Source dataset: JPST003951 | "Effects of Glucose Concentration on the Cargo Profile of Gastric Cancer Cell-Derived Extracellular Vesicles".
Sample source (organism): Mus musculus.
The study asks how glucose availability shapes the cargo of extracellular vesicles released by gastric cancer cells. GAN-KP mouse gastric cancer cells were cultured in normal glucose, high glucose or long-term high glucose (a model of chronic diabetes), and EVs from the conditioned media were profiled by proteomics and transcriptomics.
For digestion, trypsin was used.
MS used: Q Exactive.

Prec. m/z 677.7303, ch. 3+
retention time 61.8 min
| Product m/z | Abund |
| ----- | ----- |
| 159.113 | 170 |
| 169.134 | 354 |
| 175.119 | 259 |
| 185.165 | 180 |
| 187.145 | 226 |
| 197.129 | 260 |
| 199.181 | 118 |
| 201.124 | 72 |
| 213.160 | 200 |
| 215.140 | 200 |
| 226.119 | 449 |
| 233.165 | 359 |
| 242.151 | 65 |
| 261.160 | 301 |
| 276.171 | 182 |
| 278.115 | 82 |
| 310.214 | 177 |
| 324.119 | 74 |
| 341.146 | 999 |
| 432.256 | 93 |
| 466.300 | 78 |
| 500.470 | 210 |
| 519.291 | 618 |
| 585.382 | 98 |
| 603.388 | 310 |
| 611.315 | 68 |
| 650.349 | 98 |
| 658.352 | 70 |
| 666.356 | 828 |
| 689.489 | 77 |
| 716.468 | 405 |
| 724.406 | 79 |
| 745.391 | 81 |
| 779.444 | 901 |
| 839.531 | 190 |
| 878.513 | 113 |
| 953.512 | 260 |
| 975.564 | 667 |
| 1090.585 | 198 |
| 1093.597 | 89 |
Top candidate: FKITIIPQDPVLFSGSLR
Conf.: near certain
Close rivals: nothing close
Elemental formula: C96H155N23O25
Calculated monoisotopic mass: 2030.1564 Da
Error: +6.2 ppm
Bonds covered: 11 of 17
Source protein: Multidrug resistance-associated protein 1 (Abcc1, O35379)
Organism: Mus musculus
Stretches of unproven order: F1-K2, I3-I5, P7-Q8, G15-L17
Fragment ions: int PV-CO at 169.13 | y1 at 175.12 | int VL-CO at 185.17 | int IT-CO at 187.15 | int PV at 197.13 | int SL at 201.12 | int VL at 213.16 | int IT at 215.14 | int PQ at 226.12 | int LF-CO at 233.17 | int LF at 261.16 | b2 at 276.17 | int PVL at 310.21 | int PQD at 341.15 | y4 at 432.26 | y5 at 519.29 | b5-H2O at 585.38 | b5 at 603.39 | int PQDPVL at 650.35 | y12++ at 658.35 | y6 at 666.36 | b6 at 716.47 | y7 at 779.44 | y8 at 878.51 | y9 at 975.56 | y10 at 1090.59